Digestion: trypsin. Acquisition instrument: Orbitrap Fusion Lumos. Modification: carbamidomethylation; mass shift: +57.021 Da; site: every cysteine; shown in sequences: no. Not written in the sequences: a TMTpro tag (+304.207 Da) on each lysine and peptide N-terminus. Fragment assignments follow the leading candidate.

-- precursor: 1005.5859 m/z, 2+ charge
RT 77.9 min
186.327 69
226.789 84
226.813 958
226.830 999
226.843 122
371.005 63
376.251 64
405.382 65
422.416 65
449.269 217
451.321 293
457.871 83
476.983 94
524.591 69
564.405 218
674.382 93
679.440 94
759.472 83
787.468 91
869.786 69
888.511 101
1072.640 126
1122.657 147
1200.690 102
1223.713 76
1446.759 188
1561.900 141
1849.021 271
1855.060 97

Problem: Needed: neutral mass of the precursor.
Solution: 2009.157 Da, which is the difference m/z − 1.00728 multiplied by 2.

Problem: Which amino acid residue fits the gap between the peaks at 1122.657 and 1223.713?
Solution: Gap 101.056: threonine (T), residue mass 101.048.

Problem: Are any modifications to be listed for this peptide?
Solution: No, none to report.

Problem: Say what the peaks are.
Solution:
451.321 y1+
564.405 y2+
449.269 b2+
1446.759 b12+
1122.657 y7+
1561.900 y12+
1072.640 b9+
1200.690 b10+
888.511 b7+
679.440 y3+
674.382 b5+
787.468 b6+
759.472 a6+
1223.713 y8+

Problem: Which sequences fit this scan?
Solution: GSPAGITALQMDIK (90%)

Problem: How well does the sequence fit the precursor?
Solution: Calculated m/z 1005.5811 implies an error of +4.8 ppm.

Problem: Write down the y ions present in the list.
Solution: y1, y2, y3, y7, y8 and y12.

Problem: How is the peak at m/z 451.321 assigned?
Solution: The ion at m/z 451.321 is y1+, corresponding to the last residue (K), charge 1+.